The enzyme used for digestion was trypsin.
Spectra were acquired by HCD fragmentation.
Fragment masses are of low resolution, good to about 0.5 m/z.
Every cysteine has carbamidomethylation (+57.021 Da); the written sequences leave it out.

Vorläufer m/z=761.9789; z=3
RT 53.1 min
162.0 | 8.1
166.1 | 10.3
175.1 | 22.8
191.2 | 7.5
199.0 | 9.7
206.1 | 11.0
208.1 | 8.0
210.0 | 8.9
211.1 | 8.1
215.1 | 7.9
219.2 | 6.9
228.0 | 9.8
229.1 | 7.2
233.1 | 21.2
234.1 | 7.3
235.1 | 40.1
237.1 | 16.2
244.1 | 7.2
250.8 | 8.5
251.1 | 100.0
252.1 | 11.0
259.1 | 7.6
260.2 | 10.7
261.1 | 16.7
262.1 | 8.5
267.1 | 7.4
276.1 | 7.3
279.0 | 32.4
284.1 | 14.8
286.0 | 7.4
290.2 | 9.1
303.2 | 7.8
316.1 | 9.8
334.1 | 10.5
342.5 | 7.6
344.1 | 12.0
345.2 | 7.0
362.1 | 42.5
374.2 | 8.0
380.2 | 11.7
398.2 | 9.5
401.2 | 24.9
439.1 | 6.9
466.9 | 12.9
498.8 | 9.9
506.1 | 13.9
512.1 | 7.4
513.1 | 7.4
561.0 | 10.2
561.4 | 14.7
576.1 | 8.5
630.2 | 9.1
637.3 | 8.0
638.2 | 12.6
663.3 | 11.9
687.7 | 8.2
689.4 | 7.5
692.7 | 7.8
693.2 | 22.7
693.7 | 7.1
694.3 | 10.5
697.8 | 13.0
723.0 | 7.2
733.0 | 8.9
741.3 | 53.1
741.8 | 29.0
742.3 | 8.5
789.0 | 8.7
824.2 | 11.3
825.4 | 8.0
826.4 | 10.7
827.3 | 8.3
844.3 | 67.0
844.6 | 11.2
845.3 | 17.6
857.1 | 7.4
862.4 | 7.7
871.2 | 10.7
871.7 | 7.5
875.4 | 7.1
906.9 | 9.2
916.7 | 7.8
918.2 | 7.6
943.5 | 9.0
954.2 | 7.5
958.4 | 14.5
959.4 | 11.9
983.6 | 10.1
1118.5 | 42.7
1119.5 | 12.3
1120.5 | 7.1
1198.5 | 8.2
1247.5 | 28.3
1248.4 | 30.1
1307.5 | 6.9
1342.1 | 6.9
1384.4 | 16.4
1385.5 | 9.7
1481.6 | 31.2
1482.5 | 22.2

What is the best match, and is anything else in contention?
DYTYPYPHECNPWCPER, almost certain

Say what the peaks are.
251.1 a(2), 844.3 y(6), 741.3 y(11)++, 1118.5 y(8), 362.1 b(3)-H2O, 279.0 b(2), 1481.6 y(11), 1247.5 y(9), 401.2 y(3), 175.1 y(1), 1482.5 y(11) iso1, 261.1 b(2)-H2O, 1384.4 y(10), 561.4 y(4), 958.4 y(7), 1119.5 y(8) iso1, 380.2 b(3), 826.4 y(6)-H2O, 1385.5 y(10) iso1, 374.2 y(5)++, 692.7 y(10)++, 286.0 y(2)-H2O

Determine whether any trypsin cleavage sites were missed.
No.

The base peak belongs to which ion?
m/z: 251.1 | Ion: a(2) | Description: the first 2 residues (DY), charge 1+, minus CO